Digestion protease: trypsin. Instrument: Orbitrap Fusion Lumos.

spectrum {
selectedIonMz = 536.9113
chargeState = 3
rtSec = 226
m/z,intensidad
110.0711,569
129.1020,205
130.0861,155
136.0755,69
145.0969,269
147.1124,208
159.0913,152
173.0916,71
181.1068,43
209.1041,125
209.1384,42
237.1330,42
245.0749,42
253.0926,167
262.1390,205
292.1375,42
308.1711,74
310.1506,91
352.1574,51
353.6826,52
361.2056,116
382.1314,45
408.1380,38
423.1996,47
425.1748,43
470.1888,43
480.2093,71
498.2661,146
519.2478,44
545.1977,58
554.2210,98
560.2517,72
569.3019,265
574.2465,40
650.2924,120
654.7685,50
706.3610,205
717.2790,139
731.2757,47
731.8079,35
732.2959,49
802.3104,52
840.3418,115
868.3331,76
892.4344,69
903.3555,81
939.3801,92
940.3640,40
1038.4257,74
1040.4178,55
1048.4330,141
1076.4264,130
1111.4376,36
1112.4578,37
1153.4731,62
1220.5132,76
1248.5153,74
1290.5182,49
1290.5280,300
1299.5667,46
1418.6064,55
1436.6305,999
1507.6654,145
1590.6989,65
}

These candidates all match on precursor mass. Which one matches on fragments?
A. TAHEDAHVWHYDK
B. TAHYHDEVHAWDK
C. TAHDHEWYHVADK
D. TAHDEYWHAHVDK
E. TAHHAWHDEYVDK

D = TAHDEYWHAHVDK.

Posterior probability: 99%
Interpreted peaks:
immonium H 110.0711
y1-H2O 129.1020
y1-NH3 130.0861
immonium Y 136.0755
a2 145.0969
y1 147.1124
immonium W 159.0913
b2 173.0916
y3++ 181.1068
int(AH) 209.1041
int(HV-CO) 209.1384
int(HV) 237.1330
int(DE) 245.0749
int(HD) 253.0926
y2 262.1390
b3-H2O 292.1375
int(AHV) 308.1711
b3 310.1506
int(HVD) 352.1574
y6++ 353.6826
y3 361.2056
int(HDE) 382.1314
int(DEY) 408.1380
int(AHVD) 423.1996
b4 425.1748
y4 498.2661
y8-H2O++ 519.2478
int(HDEY) 545.1977
b5 554.2210
y5 569.3019
y10++ 650.2924
y6 706.3610
b6 717.2790
b12++ 731.8079
y7 892.4344
b7 903.3555
b8 1040.4178
a10 1220.5132
b10 1248.5153
y10 1299.5667
y11-H2O 1418.6064
y11 1436.6305
y12 1507.6654